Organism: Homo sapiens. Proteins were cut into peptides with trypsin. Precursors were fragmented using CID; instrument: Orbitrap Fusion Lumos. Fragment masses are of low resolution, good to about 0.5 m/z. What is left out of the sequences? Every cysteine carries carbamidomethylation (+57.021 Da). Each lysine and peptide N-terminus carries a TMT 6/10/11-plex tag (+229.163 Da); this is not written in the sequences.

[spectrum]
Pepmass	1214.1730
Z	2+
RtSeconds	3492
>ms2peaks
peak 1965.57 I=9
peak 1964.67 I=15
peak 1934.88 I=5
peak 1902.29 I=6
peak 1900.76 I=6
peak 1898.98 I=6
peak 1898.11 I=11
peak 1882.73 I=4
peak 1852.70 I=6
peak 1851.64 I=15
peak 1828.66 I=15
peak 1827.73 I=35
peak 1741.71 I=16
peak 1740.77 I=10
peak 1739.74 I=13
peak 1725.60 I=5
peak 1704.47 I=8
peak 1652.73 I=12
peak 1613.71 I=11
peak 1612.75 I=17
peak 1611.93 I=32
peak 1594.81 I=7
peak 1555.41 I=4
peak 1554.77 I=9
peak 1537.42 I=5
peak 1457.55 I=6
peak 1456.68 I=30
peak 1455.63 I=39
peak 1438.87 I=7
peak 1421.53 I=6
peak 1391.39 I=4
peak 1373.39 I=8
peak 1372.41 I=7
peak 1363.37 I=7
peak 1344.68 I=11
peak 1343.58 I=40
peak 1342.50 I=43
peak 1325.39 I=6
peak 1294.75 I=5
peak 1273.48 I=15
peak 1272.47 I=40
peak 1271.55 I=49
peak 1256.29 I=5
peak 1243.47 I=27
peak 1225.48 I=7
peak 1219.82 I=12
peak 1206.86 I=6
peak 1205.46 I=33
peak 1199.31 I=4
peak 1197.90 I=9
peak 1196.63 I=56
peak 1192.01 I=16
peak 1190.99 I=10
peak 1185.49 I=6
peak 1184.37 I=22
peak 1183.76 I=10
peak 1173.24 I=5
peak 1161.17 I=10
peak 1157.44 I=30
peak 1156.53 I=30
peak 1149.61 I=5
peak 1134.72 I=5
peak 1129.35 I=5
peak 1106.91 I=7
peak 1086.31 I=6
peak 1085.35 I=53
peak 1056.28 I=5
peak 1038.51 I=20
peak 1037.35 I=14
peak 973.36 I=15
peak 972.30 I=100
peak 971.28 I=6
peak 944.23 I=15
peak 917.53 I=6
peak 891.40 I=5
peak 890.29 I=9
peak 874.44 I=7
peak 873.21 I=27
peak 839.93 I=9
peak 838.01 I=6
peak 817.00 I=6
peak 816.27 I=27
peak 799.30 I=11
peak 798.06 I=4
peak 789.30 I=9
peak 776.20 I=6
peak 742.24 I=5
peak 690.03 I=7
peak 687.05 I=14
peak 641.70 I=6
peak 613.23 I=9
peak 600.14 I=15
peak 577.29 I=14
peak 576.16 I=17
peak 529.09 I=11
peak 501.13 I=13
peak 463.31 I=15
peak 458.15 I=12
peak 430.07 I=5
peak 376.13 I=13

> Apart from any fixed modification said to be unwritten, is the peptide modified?
Modifications to report: none.

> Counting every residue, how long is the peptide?
Peptide length = 19 residues.

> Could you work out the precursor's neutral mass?
Subtract 1.00728 from the m/z and multiply the result by 2: 2426.331 Da.

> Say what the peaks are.
376.13 y1; 463.31 y2; 576.16 y3; 776.20 y5; 890.29 y6; 1037.35 y7; 1184.37 y8; 1271.55 y9; 1342.50 y10; 1455.63 y11; 1554.77 y12; 1611.93 y13; 1740.77 y14; 1827.73 y15; 458.15 b2; 529.09 b3; 600.14 b4; 687.05 b5; 816.27 b6; 873.21 b7; 972.30 b8; 1085.35 b9; 1156.53 b10; 1243.47 b11; 1851.64 b16; 1594.81 y13-NH3; 799.30 b6-NH3; 1225.48 b11-H2O; 430.07 a2; 501.13 a3; 944.23 a8; 1205.46 parent-H2O 2+; 891.40 y6 isotope; 973.36 b8 isotope; 1086.31 b9 isotope; 1185.49 y8 isotope; 1272.47 y9 isotope; 1343.58 y10 isotope; 1456.68 y11 isotope; 1612.75 y13 isotope; 1828.66 y15 isotope; 1852.70 b16 isotope

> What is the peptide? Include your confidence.
NNAASEGVLASFFNSLLSK
Confidence: 99%

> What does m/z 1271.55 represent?
Assignment for m/z 1271.55: y9, i.e. the last 9 residues (SFFNSLLSK), charge 1+.

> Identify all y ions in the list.
y1, y2, y3, y5, y6, y7, y8, y9, y10, y11, y12, y13, y14 and y15.